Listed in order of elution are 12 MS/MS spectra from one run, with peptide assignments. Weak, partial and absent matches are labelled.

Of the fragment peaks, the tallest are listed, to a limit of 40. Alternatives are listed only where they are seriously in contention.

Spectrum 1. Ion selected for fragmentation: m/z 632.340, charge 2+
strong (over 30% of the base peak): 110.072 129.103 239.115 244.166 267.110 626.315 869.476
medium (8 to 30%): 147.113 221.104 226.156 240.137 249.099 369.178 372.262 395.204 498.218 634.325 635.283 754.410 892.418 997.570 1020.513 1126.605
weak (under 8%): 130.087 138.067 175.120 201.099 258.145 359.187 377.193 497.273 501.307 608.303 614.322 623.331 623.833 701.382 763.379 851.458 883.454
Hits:
1) HEKPAAEEKPK (confidence 0.99)
Annotated peaks: b2 (267.110); imm(H) (110.072); y2 (244.166); y8 (869.476); y1-18 (129.103); int. PAAEEK (626.315); a2 (239.115); int. PAA (240.137); y9 (997.570); b2-18 (249.099); y2-18 (226.156); b9 (1020.513); int. PAAEE (498.218); y7-18 (754.410); y1 (147.113); b3 (395.204); int. PAAE (369.178); b8 (892.418); y10 (1126.605); y3 (372.262); b7 (763.379); int. EK (258.145); y4 (501.307); y8-18 (851.458); b3-18 (377.193); y1-17 (130.087); y6 (701.382); p-17(2+) (623.833); p-18(2+) (623.331)

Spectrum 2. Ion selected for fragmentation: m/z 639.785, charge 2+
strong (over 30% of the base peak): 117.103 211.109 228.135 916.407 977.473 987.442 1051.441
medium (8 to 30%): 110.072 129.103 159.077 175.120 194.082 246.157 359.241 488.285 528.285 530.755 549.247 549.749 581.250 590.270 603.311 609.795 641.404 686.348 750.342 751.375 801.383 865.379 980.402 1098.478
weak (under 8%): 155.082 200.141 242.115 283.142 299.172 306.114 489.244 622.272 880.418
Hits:
1) VQADDM(ox)DELAR (confidence 0.99)
Annotated peaks: y9-64 (987.442); b2 (228.135); y9 (1051.441); b2-17 (211.109); y8-64 (916.407); y1 (175.120); y4 (488.285); y10-18(2+) (581.250); y8 (980.402); y6-64 (686.348); y5 (603.311); y3 (359.241); y2 (246.157); y7 (865.379); y6 (750.342); a2 (200.141); b3 (299.172)

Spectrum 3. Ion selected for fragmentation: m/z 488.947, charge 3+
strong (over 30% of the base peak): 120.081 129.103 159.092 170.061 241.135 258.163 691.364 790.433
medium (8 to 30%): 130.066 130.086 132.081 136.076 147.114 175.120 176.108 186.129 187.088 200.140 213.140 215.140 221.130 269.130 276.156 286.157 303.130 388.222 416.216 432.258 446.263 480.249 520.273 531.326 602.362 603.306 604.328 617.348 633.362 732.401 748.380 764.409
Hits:
1) KAPGGAPANVAVGISR (confidence 0.90)
Annotated peaks: b2 (200.140); y6 (602.362); y4 (432.258); y5 (531.326); b9 (764.409); y1 (175.120)
Likely interfering peptide: WVSGTGIEK, 2+, precursor 488.76. Ions: y1 (147.114); y2 (276.156); b2 (286.157); y4 (446.263); y6 (604.328); y7 (691.364); y8 (790.433)

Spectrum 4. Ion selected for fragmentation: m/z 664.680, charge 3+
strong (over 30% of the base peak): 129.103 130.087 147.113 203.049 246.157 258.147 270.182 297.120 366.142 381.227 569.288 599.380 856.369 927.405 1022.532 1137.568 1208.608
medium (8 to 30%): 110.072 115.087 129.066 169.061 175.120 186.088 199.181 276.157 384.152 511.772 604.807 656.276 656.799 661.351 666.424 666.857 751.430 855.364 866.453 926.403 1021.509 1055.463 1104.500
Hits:
1) EGQSIGVIADGVDANGKPHK (confidence 0.90)
Annotated peaks: y1-18 (129.103); y1 (147.113); y11 (1137.568); y12 (1208.608); b3-18 (297.120); y1-17 (130.087); int. SIG (258.147); int. IGV (270.182); y3 (381.227); y10 (1022.532); y11(2+) (569.288); y12(2+) (604.807); y8 (866.453); b4-18 (384.152); imm(H) (110.072); int. GQ (186.088); y7 (751.430); y13(2+) (661.351); b2-18 (169.061); y10(2+) (511.772)

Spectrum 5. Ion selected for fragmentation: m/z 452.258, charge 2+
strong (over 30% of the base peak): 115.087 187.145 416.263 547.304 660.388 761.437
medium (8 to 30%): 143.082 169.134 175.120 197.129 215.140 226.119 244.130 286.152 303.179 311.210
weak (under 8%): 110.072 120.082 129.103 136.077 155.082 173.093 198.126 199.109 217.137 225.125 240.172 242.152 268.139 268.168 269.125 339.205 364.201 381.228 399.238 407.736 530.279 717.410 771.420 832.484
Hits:
1) AATLMLQR (confidence 0.99)
Annotated peaks: y4 (547.304); y5 (660.388); y6 (761.437); a2 (115.087); int. TL-28 (187.145); y3 (416.263); b2 (143.082); y1 (175.120); b3-18 (226.119); b3 (244.130); y2 (303.179); int. TL (215.140); y2-17 (286.152); int. TL-18 (197.129); y7-18(2+) (407.736); y3-17 (399.238); b4-18 (339.205); y4-17 (530.279); int. AT (173.093); int. LQ (242.152); int. AT-18 (155.082)

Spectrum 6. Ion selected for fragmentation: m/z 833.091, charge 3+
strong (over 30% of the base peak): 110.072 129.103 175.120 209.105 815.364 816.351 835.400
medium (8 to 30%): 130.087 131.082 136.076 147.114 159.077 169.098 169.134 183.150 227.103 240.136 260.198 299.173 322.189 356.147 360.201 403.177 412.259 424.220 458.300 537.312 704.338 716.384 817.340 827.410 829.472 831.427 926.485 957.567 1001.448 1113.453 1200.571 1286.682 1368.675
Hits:
1) SATEEKPEEPIAEEKLEEPTLK (confidence 0.90)
Annotated peaks: y1-18 (129.103); y1 (147.114); y16(2+) (926.485); y4 (458.300); b9 (1001.448); y1-17 (130.087); y7 (829.472); b2 (159.077); a2 (131.082); int. PEE (356.147); y6 (716.384); y2 (260.198); y11 (1286.682); y8 (957.567)

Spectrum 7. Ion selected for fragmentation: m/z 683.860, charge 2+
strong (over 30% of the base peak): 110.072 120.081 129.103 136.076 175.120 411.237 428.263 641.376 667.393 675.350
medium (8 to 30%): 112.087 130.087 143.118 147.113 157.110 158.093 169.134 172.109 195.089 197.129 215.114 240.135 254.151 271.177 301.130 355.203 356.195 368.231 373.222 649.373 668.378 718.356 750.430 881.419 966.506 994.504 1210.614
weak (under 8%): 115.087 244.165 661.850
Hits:
1) RGEFVEYIPTR (confidence 0.99)
Annotated peaks: y1 (175.120); p-17(2+) (675.350); imm(Y) (136.076); imm(F) (120.081); y3-17 (356.195); b8 (994.504); a8 (966.506); b6 (718.356); imm(R-17) (112.087); y1-18 (157.110); b7 (881.419); y1-17 (158.093); y5 (649.373); y10 (1210.614); y3 (373.222)

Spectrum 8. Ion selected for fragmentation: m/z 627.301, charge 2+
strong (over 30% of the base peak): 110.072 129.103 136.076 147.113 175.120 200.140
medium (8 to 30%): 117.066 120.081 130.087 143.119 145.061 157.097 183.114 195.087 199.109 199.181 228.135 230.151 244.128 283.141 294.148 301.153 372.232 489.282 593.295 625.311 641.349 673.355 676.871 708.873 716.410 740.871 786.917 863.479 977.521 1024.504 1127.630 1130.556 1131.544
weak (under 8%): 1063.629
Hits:
1) M(ox)ENFNISVAGR (confidence 0.90)
Annotated peaks: y1 (175.120); imm(F) (120.081); y5 (489.282); y7 (716.410); y9 (977.521); y8 (863.479)

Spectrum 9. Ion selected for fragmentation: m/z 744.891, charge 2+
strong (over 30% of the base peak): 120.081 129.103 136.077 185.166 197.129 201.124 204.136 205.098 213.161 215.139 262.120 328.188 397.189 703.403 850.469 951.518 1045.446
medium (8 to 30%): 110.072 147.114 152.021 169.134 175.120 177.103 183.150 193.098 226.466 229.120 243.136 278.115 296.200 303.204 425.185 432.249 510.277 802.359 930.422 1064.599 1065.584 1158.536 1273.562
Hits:
1) FGGYLTFGTLEVGK (confidence 0.99)
Annotated peaks: imm(F) (120.081); imm(Y) (136.077); a4 (397.189); b3 (262.120); y9 (951.518); b2 (205.098); int. EV-28 (201.124); y7 (703.403); int. LT-18 (197.129); y8 (850.469); y2 (204.136); int. LT (215.139); y1-18 (129.103); y10 (1064.599); int. GGY (278.115); y3 (303.204); y1 (147.114); y4 (432.249); b4 (425.185); int. LE (243.136); int. EV (229.120); a2 (177.103)

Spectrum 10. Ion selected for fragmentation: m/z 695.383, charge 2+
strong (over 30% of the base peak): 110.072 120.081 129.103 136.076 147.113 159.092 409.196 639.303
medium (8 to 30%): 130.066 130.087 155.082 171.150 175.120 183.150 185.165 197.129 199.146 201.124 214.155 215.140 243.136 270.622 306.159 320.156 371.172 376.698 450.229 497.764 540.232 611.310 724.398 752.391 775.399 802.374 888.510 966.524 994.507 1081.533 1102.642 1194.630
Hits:
1) WTTLTGLVEELK (confidence 0.90)
Annotated peaks: y1-18 (129.103); imm(W) (159.092); y1 (147.113); y1-17 (130.087); y8 (888.510); y10 (1102.642); b3-18 (371.172)

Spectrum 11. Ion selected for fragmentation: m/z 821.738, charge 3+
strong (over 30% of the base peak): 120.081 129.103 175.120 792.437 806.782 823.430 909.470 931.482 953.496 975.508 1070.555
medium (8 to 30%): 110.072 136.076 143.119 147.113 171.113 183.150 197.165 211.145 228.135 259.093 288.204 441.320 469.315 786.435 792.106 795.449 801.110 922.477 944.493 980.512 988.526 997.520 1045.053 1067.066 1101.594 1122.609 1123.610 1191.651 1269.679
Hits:
1) EEVGEENFFLFGAQAHEIAGLR (confidence 0.90)
Annotated peaks: imm(F) (120.081); y1 (175.120); y11 iso1 (1123.610); b2 (259.093); y2 (288.204); imm(H) (110.072); y11 (1122.609); y12 (1269.679); y7 (795.449)

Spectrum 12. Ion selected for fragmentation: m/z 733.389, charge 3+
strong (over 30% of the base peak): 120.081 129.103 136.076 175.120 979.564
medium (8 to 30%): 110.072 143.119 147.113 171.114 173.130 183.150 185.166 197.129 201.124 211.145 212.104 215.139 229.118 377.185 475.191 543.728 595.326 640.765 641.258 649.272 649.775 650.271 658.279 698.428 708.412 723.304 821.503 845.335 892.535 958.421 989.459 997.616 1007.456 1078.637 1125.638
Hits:
1) DMKPETFASLVSALLYEKR (confidence 0.45)
2) DMKPETFASLVSAILYEKR (confidence 0.45)
Annotated peaks (best match): imm(F) (120.081); y8 (979.564); y1 (175.120); imm(Y) (136.076); y4 (595.326); y5 (708.412); y9 (1078.637); b9-18 (989.459); y7 (892.535); y6 (821.503); b9 (1007.456)

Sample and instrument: Digestion: trypsin. The technique used to fragment the peptides was HCD.